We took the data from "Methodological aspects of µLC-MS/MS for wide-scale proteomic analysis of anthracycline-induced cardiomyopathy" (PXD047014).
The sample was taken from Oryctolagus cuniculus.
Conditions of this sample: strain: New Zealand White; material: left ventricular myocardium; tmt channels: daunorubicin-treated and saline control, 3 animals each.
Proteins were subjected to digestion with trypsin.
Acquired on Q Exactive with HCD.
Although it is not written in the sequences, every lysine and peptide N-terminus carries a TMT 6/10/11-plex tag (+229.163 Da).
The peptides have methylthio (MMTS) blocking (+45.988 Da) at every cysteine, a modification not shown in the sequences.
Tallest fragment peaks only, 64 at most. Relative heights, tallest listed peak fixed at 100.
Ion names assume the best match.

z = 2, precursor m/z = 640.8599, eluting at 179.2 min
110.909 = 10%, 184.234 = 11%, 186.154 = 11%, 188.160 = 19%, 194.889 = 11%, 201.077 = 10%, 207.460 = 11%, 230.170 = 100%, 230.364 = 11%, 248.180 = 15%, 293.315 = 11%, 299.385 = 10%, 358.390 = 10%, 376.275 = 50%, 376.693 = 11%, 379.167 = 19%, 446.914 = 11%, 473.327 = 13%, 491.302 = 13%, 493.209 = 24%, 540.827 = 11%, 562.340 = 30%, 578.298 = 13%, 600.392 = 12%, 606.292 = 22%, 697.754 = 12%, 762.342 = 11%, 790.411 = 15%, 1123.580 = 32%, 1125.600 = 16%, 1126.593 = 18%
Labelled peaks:
376.275,y1
491.302,y2
562.340,y3
379.167,b1
493.209,b2
606.292,b3
790.411,b5
578.298,a3
230.170,tag ion
Leading candidate: CNLLADK (0.99)
Molecular formula: C49[13C]8H99N11[15N]2O15S2; Intensity explained: 50%; Cleavages seen: 6 of 6; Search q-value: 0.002; Observed mass: 1279.705 Da; Order taken from the database: none